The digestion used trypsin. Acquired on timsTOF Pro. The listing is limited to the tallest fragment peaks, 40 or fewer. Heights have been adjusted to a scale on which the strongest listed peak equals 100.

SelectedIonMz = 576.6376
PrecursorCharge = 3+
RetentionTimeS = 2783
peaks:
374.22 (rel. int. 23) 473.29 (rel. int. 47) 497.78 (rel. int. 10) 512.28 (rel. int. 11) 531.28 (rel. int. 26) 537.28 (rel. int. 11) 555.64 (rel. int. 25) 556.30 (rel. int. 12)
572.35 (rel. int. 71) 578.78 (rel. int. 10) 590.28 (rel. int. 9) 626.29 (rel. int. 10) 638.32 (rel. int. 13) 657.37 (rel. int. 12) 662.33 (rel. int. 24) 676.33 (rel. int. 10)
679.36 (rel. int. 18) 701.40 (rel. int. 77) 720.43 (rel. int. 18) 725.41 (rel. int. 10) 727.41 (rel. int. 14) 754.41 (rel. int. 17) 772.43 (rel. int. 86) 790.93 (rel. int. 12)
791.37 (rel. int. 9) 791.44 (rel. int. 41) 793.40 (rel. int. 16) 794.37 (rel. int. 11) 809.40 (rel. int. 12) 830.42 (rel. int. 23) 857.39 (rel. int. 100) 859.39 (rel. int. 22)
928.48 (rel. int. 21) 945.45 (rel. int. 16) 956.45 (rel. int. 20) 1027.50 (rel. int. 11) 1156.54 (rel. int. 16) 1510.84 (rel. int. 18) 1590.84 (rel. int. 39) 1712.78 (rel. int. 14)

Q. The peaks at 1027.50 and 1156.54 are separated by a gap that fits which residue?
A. They sit 129.04 apart, and that matches glutamate (E) (residue mass 129.04).

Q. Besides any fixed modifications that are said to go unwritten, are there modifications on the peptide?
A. Modified: yes (oxidation on M1).

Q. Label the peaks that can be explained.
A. 374.22: y4; 473.29: y5; 572.35: y6; 701.40: y7; 772.43: y8; 790.93: y16++; 531.28: b5; 857.39: b8; 956.45: b9; 1027.50: b10; 1156.54: b11; 578.78: b11++; 754.41: y8-H2O; 679.36: b7-CH4SO

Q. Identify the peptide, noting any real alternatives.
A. M(ox)AGVRPDNVAEVVAGAR - high, 99%